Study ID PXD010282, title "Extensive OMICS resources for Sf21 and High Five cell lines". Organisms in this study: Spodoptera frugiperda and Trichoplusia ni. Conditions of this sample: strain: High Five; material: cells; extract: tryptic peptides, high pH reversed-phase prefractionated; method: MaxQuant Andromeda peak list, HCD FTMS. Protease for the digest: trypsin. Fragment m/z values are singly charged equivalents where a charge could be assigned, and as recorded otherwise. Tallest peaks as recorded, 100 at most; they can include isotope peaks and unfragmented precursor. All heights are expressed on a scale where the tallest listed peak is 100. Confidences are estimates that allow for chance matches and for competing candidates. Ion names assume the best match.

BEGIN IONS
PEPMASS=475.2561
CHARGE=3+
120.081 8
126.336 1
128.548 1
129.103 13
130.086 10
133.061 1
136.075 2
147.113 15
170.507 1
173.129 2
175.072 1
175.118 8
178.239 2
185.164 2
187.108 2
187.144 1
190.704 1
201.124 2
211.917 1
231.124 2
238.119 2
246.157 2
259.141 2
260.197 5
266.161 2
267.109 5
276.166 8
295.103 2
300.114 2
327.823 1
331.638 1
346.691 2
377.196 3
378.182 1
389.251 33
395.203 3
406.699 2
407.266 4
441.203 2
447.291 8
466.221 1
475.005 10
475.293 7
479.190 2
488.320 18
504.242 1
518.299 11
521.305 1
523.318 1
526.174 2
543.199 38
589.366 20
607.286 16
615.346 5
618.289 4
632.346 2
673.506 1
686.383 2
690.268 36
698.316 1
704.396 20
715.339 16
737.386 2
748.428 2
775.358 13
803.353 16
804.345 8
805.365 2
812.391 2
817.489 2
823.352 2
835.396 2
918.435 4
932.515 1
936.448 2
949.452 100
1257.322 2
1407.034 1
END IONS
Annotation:
* 175.12 = y1
* 276.17 = y2
* 389.25 = y3
* 488.32 = y4
* 589.37 = y5
* 704.40 = y6
* 817.49 = y7
* 932.52 = y8
* 266.16 = b2
* 395.20 = b3
* 607.29 = b5
* 835.40 = b7
* 936.45 = b8
* 259.14 = y2-NH3
* 686.38 = y6-H2O
* 377.20 = b3-H2O
* 378.18 = b3-NH3
* 238.12 = b4-NH3++
* 918.44 = b8-H2O
* 479.19 = internal HEPD
Call: KHEPDLDTVLTR [0.99]
Chemical formula: C61H102N18O21
Theoretical neutral mass: 1422.7467 Da
Error: -0.2 ppm
Matched intensity: 28%
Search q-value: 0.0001
Measured neutral mass: 1422.746 Da
Order taken from the database: K1-H2